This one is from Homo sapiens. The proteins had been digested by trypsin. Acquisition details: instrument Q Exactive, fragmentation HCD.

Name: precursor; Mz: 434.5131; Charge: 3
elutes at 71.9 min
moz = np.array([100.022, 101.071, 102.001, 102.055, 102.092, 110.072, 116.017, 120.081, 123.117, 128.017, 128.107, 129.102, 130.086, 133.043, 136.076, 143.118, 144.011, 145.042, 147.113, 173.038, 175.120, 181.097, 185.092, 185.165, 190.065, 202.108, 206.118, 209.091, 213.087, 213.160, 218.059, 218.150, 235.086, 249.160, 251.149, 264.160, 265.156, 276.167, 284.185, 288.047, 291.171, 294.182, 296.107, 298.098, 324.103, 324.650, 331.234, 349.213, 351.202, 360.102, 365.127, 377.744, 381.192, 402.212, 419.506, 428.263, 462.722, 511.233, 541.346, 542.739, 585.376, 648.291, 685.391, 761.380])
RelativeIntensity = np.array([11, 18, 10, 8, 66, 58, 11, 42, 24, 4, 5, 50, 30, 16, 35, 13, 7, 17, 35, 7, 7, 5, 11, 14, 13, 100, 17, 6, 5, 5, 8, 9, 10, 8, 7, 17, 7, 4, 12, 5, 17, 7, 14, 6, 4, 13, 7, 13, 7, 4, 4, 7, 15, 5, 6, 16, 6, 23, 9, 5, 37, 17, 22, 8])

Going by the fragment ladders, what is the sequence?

Precursor (3+) at m/z 434.5131: neutral mass 1300.517 Da.

The y-ion series, read from the C-terminus, with a start of 19.018 (water plus a proton):
y1 147.113: +128.095 = K
y2 294.182: +147.069 = F
y3 351.202: +57.020 = G
y4 511.233: +160.031 = C(+57.02)
y5 648.291: +137.058 = H
y6 761.380: +113.089 = L/I
Last y ion to MH+: 540.14 = an unassigned stretch

What the steps support is (540.14 Da)LHC[Carbamidomethyl]GFK; they leave the rest open. Read L as L or I.

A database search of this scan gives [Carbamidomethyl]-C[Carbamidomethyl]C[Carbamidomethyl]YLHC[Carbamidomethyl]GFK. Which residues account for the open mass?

540.14: [Carbamidomethyl]-C[Carbamidomethyl]C[Carbamidomethyl]Y, 540.146 by calculation
Whole peptide: calculated 1300.515 Da, measured 1300.517.

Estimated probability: 0.90
Assignments: 147.113 (y1); 294.182 (y2); 351.202 (y3); 511.233 (y4); 648.291 (y5); 324.650 (y5^2); 761.380 (y6); 381.192 (y6^2); 462.722 (y7^2); 542.739 (y8^2); 218.059 (b1); 129.102 (y1-H2O); 130.086 (y1-NH3); 190.065 (a1); 365.127 (internal-C[Carbamidomethyl]GF); 110.072 (immonium H); 120.081 (immonium F); 133.043 (immonium C(cam)); 136.076 (immonium Y)